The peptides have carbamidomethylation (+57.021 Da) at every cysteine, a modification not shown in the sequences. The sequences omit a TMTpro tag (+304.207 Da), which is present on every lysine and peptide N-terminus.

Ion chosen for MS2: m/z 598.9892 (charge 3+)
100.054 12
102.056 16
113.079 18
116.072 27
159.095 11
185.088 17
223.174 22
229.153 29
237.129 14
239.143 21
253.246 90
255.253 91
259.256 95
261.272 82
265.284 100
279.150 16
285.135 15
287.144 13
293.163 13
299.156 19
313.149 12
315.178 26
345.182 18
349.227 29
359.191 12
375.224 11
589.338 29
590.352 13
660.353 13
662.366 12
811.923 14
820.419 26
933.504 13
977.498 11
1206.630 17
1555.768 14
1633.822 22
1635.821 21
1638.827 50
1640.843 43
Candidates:
- ERLDDSSVLEATR | 90%
Modified residues: only the fixed ones
Chemical formula: C68[13C]7H128N20[15N]2O28
Precursor error: +0.8 ppm
Explained intensity: 10%
Cleavages seen: 5 of 12
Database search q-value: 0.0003
Measured neutral mass: 1793.946 Da
Stretches of unproven order: E1-R2, L3-D4, S6-V8, E10-R13
Interpreted peaks:
100.054 12 ?
102.056 16 Imm-E
113.079 18 ?
116.072 27 ?
159.095 11 ?
185.088 17 ?
223.174 22 ?
229.153 29 ?
237.129 14 ?
239.143 21 ?
253.246 90 ?
255.253 91 ?
259.256 95 ?
261.272 82 ?
265.284 100 ?
279.150 16 ?
285.135 15 ?
287.144 13 ?
293.163 13 ?
299.156 19 ?
313.149 12 ?
315.178 26 ?
345.182 18 ?
349.227 29 ?
359.191 12 ?
375.224 11 ?
589.338 29 y5
590.352 13 b2
660.353 13 b9^2+
662.366 12 ?
811.923 14 ?
820.419 26 ?
933.504 13 b5
977.498 11 y9
1206.630 17 b8
1555.768 14 ?
1633.822 22 ?
1635.821 21 ?
1638.827 50 ?
1640.843 43 ?

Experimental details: The sample under study is from Cricetulus griseus. The sample: run type: fraction series; strain: CHO-K1 GS; material: cells; extract: tryptic peptides, high pH reversed-phase fraction; fraction: fraction 1. Digestion was done with trypsin. The mass spectrometer used for acquisition was timsTOF Pro.